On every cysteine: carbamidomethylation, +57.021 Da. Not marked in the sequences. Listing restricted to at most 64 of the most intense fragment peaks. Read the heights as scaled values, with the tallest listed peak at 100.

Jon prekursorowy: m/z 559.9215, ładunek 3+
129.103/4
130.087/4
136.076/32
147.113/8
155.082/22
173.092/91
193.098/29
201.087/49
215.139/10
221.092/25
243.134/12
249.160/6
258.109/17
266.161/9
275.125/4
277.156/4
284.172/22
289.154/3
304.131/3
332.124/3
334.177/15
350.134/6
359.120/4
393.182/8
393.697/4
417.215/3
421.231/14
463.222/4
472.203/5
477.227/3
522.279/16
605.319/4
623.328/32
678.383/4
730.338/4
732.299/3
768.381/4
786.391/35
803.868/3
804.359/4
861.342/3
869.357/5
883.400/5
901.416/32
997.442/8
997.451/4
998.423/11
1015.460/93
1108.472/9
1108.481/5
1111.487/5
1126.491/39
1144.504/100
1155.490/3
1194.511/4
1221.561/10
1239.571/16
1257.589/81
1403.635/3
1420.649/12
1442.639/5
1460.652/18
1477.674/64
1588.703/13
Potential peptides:
* AEGYLENDYTTHHK [secure, 99%]
Formula: C73H104N20O26; Mass error: -0.2 ppm; Matched intensity: 89%; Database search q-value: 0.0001; Order not fixed by the main ion series: none
Marked peaks: 147.113 [y1] | 284.172 [y2] | 421.231 [y3] | 522.279 [y4] | 623.328 [y5] | 786.391 [y6] | 393.697 [y6++] | 901.416 [y7] | 1015.460 [y8] | 1144.504 [y9] | 1257.589 [y10] | 1420.649 [y11] | 1477.674 [y12] | 803.868 [y13++] | 201.087 [b2] | 258.109 [b3] | 129.103 [y1-H2O] | 130.087 [y1-NH3] | 266.161 [y2-H2O] | 605.319 [y5-H2O] | 768.381 [y6-H2O] | 883.400 [y7-H2O] | 997.451 [y8-H2O] | 1126.491 [y9-H2O] | 1239.571 [y10-H2O] | 1403.635 [y11-NH3] | 1460.652 [y12-NH3] | 730.338 [y12-H2O++] | 1588.703 [y13-H2O] | 173.092 [a2] | 193.098 [int GY-CO] | 215.139 [int LE-CO] | 221.092 [int GY] | 243.134 [int LE] | 249.160 [int YL-CO] | 275.125 [int HH] | 277.156 [int YL] | 332.124 [int EGY-H2O] | 334.177 [int GYL] | 350.134 [int EGY] | 359.120 [int END] | 463.222 [int EGYL] | 472.203 [int LEND] | 136.076 [immonium Y]

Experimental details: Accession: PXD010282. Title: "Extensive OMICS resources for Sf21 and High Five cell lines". Species listed for the study: Spodoptera frugiperda and Trichoplusia ni. Sample conditions: strain: High Five; material: cells; extract: tryptic peptides, high pH reversed-phase prefractionated; method: MaxQuant Andromeda peak list, HCD FTMS. Protease: trypsin. Fragment m/z values are singly charged equivalents where a charge could be assigned, and as recorded otherwise.